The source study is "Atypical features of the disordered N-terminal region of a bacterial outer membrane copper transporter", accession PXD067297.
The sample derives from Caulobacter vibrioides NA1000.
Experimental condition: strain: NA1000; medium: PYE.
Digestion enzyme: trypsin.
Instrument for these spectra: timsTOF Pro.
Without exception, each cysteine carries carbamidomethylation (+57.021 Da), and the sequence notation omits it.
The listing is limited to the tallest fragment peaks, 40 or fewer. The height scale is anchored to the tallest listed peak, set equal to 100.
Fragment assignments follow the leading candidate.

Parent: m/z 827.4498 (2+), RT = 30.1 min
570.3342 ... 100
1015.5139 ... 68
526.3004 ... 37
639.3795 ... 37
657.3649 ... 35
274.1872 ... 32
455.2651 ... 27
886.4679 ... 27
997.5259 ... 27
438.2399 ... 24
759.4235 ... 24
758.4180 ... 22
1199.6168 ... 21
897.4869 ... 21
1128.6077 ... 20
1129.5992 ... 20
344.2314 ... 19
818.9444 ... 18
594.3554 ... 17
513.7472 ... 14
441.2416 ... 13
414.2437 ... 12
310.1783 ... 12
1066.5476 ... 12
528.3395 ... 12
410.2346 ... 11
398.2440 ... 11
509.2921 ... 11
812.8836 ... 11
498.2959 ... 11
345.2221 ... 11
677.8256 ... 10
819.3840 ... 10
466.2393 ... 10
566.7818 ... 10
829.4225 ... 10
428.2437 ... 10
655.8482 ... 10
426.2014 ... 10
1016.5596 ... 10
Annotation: 274.1872 = y2; 345.2221 = y3; 570.3342 = y5; 657.3649 = y6; 758.4180 = y7; 886.4679 = y8; 1015.5139 = y9; 1128.6077 = y10; 1199.6168 = y11; 455.2651 = b5; 526.3004 = b6; 639.3795 = b7; 997.5259 = b10; 655.8482 = y12-NH3++; 438.2399 = b5-NH3; 1066.5476 = b11-H2O; 818.9444 = precursor-NH3++
Peptide call: ALAAQALEQTSPQAVR
Estimated probability: 99%
Runners-up: none close
Mods: none | Monoisotopic mass: 1652.8846 Da | Precursor error: +0.3 ppm | Explained intensity: 64% | Precursor neutral mass: 1652.885 Da | Stretches of unproven order: A1-Q5, P12-Q13, V15-R16